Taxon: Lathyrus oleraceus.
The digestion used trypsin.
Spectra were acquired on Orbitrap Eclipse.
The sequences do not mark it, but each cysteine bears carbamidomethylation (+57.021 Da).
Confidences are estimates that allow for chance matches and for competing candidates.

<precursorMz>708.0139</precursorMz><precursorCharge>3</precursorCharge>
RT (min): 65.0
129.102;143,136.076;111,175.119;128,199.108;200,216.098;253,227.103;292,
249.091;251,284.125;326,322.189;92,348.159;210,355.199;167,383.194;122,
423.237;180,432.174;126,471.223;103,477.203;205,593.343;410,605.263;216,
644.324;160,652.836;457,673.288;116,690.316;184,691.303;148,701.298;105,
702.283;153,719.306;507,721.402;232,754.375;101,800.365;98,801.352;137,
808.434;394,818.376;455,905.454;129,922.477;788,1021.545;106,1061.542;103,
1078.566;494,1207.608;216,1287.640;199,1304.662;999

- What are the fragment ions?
  y1 = 175.119 | y2 = 322.189 | y3 = 423.237 | y5 = 593.343 | y6 = 721.402 | y7 = 808.434 | y8 = 922.477 | y9 = 1021.545 | y10 = 1078.566 | y11 = 1207.608 | y12 = 1304.662 | y12^2 = 652.836 | b2 = 249.091 | b3 = 348.159 | b4 = 477.203 | b5 = 605.263 | b6 = 719.306 | b7 = 818.376 | y8-NH3 = 905.454 | y10-NH3 = 1061.542 | y12-NH3 = 1287.640 | y12-NH3^2 = 644.324 | b6-H2O = 701.298 | b6-NH3 = 702.283 | b7-CH4SO = 754.375 | b7-H2O = 800.365 | b7-NH3 = 801.352 | int PE-CO = 199.108 | int SQ = 216.098 | int PE = 227.103 | int PEG = 284.125 | int VPEG = 383.194 | int VEQN = 471.223

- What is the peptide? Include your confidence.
  TM(+15.99)VEQNVPEGVNSQGLTFR
Match probability: 99%

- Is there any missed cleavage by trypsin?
  Zero.

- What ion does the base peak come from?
  m/z 1304.662 = y12; the last 12 residues (PEGVNSQGLTFR), charge 1+.